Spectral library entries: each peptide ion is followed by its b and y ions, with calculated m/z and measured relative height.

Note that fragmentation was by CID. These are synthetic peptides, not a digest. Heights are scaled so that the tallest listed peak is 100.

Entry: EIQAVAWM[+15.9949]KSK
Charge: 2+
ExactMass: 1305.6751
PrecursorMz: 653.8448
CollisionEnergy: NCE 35
Mass	I(rel) [%]	assignment
234.145	7	y2
243.134	4	b2
362.240	6	y3
371.193	9	b3
383.699	2	y6 2+
433.234	2	y7 2+
442.230	20	b4
468.752	4	y8 2+
509.275	15	y4
532.781	48	y9 2+
541.298	15	b5
580.792	2	b10 2+
589.324	22	y10 2+
612.335	54	b6
695.354	39	y5
766.392	100	y6
798.414	6	b7
865.460	41	y7
936.497	43	y8
945.450	7	b8
1064.556	15	y9
1073.545	4	b9
1160.577	11	b10
$$$$

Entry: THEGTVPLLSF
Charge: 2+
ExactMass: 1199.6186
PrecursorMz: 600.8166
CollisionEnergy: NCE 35
Mass	I(rel) [%]	assignment
239.114	1	b2
253.118	44	y2
263.616	3	b5 2+
313.151	2	b6 2+
361.677	1	b7 2+
366.202	10	y3
368.156	2	b3
418.219	5	b8 2+
425.178	1	b4
474.761	33	b9 2+
479.286	2	y4
518.277	100	b10 2+
526.226	6	b5
550.293	1	y10 2+
576.339	88	y5
625.294	80	b6
675.408	4	y6
722.347	2	b7
835.431	29	b8
948.515	77	b9
962.519	2	y9
1035.547	16	b10
$$$$

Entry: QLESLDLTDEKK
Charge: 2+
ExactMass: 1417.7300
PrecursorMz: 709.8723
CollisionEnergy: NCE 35
Mass	I(rel) [%]	assignment
275.208	17	y2
371.193	17	b3
404.250	33	y3
481.264	17	y8 2+
571.309	33	b5
589.301	50	y10 2+
620.325	33	y5
636.820	33	b11 2+
645.843	17	y11 2+
686.336	50	b6
733.409	100	y6
848.436	67	y7
961.520	17	y8
1015.494	17	b9
1048.552	50	y9
1177.595	50	y10
$$$$

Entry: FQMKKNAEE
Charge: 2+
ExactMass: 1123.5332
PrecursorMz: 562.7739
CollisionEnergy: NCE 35
Mass	I(rel) [%]	assignment
276.134	55	b2
277.103	9	y2
348.140	1	y3
389.207	5	b6 2+
407.175	12	b3
424.726	4	b7 2+
425.210	9	y7 2+
462.183	29	y4
489.247	59	b8 2+
535.270	14	b4
590.278	19	y5
663.365	7	b5
718.373	29	y6
777.408	7	b6
848.445	15	b7
849.413	100	y7
977.487	7	b8
$$$$

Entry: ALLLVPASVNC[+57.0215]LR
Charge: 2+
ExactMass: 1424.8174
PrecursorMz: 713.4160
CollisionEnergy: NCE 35
Mass	I(rel) [%]	assignment
298.213	6	b3
411.297	15	b4
458.737	2	y8 2+
508.271	3	y9 2+
510.365	40	b5
562.277	4	y4
564.813	1	y10 2+
621.355	2	y11 2+
661.345	2	y5
678.455	3	b7
748.377	2	y6
765.487	2	b8
864.555	2	b9
916.467	100	y8
1015.535	9	y9
1128.619	3	y10
1251.713	1	b12
$$$$

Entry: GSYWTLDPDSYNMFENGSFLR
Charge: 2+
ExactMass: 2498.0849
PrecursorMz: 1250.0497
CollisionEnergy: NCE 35
Mass	I(rel) [%]	assignment
435.271	2	y3
494.203	2	b4
522.303	1	y4
579.325	4	y5
595.251	3	b5
693.368	8	y6
708.335	5	b6
822.410	10	y7
823.362	16	b7
969.479	13	y8
1003.452	5	y17 2+
1035.442	2	b9
1096.491	12	y18 2+
1100.519	6	y9
1122.474	3	b10
1178.023	2	y19 2+
1214.562	14	y10
1221.539	2	y20 2+
1285.537	5	b11
1377.626	5	y11
1399.580	3	b12
1464.658	10	y12
1530.621	5	b13
1579.685	2	y13
1676.737	100	y14
1677.689	66	b14
1791.764	36	y15
1806.732	4	b15
1904.848	7	y16
1920.775	2	b16
$$$$

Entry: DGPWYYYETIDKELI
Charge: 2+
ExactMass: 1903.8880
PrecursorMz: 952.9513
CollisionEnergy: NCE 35
Mass	I(rel) [%]	assignment
374.229	2	y3
456.188	4	b4
480.766	1	y8 2+
502.324	5	y4
617.350	12	y5
619.251	15	b5
725.361	3	y11 2+
730.435	6	y6
766.341	4	b12 2+
782.314	17	b6
818.401	3	y12 2+
830.862	42	b13 2+
831.482	32	y7
866.927	10	y13 2+
887.404	100	b14 2+
895.438	14	y14 2+
945.378	2	b7
960.525	3	y8
1074.420	9	b8
1123.588	12	y9
1175.468	7	b9
1286.651	14	y10
1288.552	7	b10
1403.579	4	b11
1449.715	6	y11
1531.674	5	b12
1660.717	24	b13
$$$$

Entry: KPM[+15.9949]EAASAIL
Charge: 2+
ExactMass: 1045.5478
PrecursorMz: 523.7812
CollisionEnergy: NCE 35
Mass	I(rel) [%]	assignment
245.186	8	y2
373.190	1	b3
401.692	41	b8 2+
403.255	7	y4
458.234	100	b9 2+
474.292	11	y5
502.233	3	b4
573.270	2	b5
644.307	5	b6
674.372	3	y7
731.339	3	b7
802.376	59	b8
821.407	2	y8
915.460	16	b9
$$$$